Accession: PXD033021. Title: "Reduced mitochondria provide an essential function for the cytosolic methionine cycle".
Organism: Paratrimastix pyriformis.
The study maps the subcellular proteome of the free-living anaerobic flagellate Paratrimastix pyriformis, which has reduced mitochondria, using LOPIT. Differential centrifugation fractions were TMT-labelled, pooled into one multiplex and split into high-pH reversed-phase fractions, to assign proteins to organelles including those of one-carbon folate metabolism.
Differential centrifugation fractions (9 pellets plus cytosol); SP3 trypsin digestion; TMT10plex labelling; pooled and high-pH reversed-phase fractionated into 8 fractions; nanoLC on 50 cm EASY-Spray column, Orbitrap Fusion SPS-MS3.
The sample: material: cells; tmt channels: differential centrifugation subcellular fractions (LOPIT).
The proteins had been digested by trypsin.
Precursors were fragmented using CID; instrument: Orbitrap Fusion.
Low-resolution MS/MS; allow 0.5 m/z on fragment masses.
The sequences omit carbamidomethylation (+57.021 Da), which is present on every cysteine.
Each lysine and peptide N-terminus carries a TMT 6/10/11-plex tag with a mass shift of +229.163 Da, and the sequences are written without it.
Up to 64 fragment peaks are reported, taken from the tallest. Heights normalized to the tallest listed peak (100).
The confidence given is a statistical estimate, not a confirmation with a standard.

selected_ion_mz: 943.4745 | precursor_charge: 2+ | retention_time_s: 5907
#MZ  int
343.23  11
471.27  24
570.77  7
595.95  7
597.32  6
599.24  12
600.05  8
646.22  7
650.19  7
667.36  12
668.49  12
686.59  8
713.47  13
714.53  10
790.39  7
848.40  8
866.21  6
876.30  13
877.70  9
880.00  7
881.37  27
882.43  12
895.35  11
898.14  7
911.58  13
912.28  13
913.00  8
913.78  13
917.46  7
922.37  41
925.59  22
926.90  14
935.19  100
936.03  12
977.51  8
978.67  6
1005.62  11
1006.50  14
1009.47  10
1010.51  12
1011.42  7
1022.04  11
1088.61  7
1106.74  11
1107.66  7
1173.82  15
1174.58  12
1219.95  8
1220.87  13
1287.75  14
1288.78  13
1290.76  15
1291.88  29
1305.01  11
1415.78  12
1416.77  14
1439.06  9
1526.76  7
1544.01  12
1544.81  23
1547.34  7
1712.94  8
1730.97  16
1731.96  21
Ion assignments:
y5: 667.36
y7 +TL: 881.37
y8 +E: 1010.51
y9 +Y: 1173.82
y10 +N: 1287.75
y11 +Q: 1415.78
b1 +I: 343.23
b2 +Q: 471.27
b3 +Q: 599.24
b4 +N: 713.47
b5 +Y: 876.30
b6 +E: 1005.62
b7 +T: 1106.74
b9 +LA: 1290.76
y5-17: 650.19
y12-17: 1526.76
b7-18: 1088.61
a5: 848.40
a6: 977.51
y7 isotope: 882.43
y8 isotope: 1011.42
b7 isotope: 1107.66
y10 isotope: 1288.78
Best hit: IQQNYETLAFCNR (prob. 99%)
PTMs: only the fixed ones | Elemental formula: C79[13C]4H129N22[15N]O25S | Error: -0.6 ppm | Explained intensity: 33% | Bond coverage: 9 of 12 | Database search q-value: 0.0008 | Species: Paratrimastix pyriformis | Order taken from the database: F10-R13